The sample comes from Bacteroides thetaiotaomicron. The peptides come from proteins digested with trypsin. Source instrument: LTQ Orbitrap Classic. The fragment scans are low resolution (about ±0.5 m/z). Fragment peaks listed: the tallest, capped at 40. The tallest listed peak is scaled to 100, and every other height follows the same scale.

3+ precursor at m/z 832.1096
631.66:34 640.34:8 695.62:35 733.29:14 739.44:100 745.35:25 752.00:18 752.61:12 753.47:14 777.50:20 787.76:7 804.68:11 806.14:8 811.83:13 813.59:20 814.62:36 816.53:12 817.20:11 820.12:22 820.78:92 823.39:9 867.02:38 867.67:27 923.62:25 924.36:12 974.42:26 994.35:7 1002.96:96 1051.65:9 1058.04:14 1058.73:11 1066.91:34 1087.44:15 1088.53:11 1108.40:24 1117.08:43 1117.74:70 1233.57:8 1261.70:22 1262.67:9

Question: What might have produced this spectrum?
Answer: FNTQGTITEIKPLGAGLINDTYK
Assignment confidence: 99%
Not ruled out: nothing close

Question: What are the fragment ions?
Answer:
| m/z | ion |
|---|---|
| 631.66 | y12^2 |
| 640.34 | y5 |
| 695.62 | y13^2 |
| 745.35 | y21^3 or b7-17 |
| 752.00 | y14^2 |
| 753.47 | y6 |
| 806.14 | b16-18^2 |
| 816.53 | y15^2 |
| 867.02 | y16^2 |
| 923.62 | y8 or y17^2 |
| 974.42 | y18^2 or b9-18 |
| 1002.96 | y19^2 |
| 1051.65 | y10 |
| 1066.91 | y20^2 |
| 1117.08 | y21^2 |
| 1233.57 | b11 |
| 1261.70 | y12 |
| 1262.67 | y12 iso1 |

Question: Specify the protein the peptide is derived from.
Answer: Phosphotransferase enzyme family (ERS852557_00408, A0A174MRT4), residues 11 to 33 (shared; other genes: 6).

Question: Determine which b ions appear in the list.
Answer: b11.